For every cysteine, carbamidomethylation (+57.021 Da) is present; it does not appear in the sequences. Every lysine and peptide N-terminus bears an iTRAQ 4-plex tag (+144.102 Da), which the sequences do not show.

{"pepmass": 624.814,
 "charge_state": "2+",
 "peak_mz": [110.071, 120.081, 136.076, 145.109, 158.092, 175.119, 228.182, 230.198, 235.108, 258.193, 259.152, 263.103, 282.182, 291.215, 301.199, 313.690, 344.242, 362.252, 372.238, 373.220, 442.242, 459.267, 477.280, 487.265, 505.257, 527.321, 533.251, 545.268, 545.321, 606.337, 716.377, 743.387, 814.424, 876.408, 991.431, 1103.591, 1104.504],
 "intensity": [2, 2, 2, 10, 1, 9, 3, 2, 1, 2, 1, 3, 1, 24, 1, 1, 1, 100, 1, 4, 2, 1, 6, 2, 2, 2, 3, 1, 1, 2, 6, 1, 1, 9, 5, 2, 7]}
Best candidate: LDCPLAMER
Estimated probability: 99%
Also possible: none in contention
Monoisotopic mass: 1247.6124 Da
Species: Mus musculus
Fragment ions: 145.109 (whole tag), 876.408 (y7+), 175.119 (y1+), 716.377 (y6+), 991.431 (y8+), 373.220 (b2+), 533.251 (b3+), 258.193 (b1+), 505.257 (a3+), 230.198 (a1+), 814.424 (b6+), 743.387 (b5+), 158.092 (y1-NH3+)

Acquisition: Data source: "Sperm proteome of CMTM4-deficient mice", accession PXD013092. The sample was obtained from Mus musculus. Experimental condition: material: sperm; itraq mix: Cmtm4 knockout and wild type. Protease used: trypsin. Source instrument: Q Exactive.